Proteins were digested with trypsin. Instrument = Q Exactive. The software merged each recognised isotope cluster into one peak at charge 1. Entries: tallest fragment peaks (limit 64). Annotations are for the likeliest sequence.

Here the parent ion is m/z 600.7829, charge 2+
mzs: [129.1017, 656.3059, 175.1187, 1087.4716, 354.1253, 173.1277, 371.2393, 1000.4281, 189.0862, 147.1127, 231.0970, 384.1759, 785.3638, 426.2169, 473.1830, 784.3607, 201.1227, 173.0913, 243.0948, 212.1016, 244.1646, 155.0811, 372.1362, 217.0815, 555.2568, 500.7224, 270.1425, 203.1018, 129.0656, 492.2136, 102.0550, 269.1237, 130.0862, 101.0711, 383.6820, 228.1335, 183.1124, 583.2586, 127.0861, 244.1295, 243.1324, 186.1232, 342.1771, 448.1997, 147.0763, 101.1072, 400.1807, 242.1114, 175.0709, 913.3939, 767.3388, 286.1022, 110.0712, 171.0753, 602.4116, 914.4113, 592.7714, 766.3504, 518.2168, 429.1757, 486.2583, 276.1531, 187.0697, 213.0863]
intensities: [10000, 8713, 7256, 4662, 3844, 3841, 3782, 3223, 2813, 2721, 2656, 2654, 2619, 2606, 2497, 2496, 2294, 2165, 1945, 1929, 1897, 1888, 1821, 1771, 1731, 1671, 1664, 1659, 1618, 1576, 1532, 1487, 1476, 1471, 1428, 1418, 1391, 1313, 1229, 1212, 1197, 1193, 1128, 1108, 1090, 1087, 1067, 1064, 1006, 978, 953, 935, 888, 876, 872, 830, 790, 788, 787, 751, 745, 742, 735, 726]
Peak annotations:
immonium Q	101.0711
immonium E	102.0550
immonium H	110.0712
a2	173.1277
y1	175.1187
b2-18	183.1124
b2	201.1227
b3-18	270.1425
y6-18^2	383.6820
y6-17^2	384.1759
y3	426.2169
y7-18^2	448.1997
y8-17^2	492.2136
y8^2	500.7224
y4	555.2568
y5	656.3059
y6-18	766.3504
y6-17	767.3388
y6	784.3607
y7	913.3939
y8	1000.4281
y9	1087.4716
Interpretation: ISSEQTENHR
Confidence: 0.99
Mods: none
Elemental formula: C47H77N17O20
Monoisotopic mass: 1199.5531 Da
Precursor error: -1.5 ppm
Bonds covered: 8 of 9
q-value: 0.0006
Observed mass: 1199.551 Da